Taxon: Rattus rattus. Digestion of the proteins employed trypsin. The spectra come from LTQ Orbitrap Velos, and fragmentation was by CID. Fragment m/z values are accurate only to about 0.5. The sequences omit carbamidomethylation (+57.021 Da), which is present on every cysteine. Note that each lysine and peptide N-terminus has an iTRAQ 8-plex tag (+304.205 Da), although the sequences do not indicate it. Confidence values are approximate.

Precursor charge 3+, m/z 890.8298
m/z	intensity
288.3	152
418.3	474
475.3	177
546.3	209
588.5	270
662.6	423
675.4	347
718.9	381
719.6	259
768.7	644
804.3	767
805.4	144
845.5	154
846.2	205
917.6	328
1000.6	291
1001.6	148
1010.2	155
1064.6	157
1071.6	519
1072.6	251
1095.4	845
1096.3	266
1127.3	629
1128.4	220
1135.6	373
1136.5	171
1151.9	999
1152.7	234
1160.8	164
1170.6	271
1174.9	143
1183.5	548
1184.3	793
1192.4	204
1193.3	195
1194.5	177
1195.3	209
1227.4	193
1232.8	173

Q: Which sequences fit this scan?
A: IGISKSELVAM[Oxidation]LEEEELR
P(correct): 99%
Other candidates: none in contention

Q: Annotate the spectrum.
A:
ion	m/z
y2	288.3
b1	418.3
b2	475.3
y4	546.3
b3	588.5
b7++	662.6
y5	675.4
b8++	718.9
b9++	768.7
b10++ or y6	804.3
y7	917.6
y8	1064.6
y17++	1127.3
y9	1135.6
y9 isotope	1136.5
b16++	1192.4

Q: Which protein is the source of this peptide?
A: ADP-ribosylation factor-like protein 1 (Arl1, P61212, Rattus norvegicus), residues 100 to 117.

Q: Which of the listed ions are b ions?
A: b1, b2, b3, b7, b8, b9 and b16.

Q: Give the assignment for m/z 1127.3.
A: m/z 1127.3 is due to y17++, that is, the last 17 residues (GISKSELVAMLEEEELR), charge 2+.